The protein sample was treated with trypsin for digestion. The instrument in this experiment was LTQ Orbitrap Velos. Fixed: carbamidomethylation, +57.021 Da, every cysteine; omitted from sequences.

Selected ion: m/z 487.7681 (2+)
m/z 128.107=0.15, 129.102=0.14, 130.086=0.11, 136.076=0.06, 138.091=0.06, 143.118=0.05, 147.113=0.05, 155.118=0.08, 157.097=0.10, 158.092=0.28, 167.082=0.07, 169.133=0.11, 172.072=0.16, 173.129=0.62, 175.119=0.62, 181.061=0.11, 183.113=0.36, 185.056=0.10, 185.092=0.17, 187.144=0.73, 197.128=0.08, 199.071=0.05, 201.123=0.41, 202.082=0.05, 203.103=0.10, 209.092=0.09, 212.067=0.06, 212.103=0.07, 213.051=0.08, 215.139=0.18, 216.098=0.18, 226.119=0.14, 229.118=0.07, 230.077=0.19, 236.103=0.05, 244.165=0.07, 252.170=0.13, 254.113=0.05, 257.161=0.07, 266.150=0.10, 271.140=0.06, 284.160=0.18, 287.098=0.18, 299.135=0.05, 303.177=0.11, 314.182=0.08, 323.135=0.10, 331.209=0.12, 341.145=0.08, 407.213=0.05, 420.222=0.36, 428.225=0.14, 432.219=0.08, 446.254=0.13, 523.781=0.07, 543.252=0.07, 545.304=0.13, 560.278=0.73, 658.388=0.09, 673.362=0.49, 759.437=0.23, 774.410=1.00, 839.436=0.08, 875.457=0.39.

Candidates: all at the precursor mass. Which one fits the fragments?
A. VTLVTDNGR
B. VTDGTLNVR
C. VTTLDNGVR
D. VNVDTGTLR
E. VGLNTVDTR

VTTLDNGVR, candidate C.

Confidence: confident, 99%
Annotated peaks: 175.119 (y1), 331.209 (y3), 560.278 (y5), 673.362 (y6), 774.410 (y7), 875.457 (y8), 201.123 (b2), 158.092 (y1-NH3), 257.161 (y2-NH3), 314.182 (y3-NH3), 428.225 (y4-NH3), 543.252 (y5-NH3), 183.113 (b2-H2O), 284.160 (b3-H2O), 173.129 (a2), 129.102 (internal-GV-CO), 157.097 (internal-GV), 172.072 (internal-NG), 185.092 (internal-TT-H2O), 187.144 (internal-TL-CO), 197.128 (internal-TL-H2O), 202.082 (internal-DN-CO), 203.103 (internal-TT), 215.139 (internal-TL), 229.118 (internal-LD), 230.077 (internal-DN), 271.140 (internal-NGV), 287.098 (internal-DNG)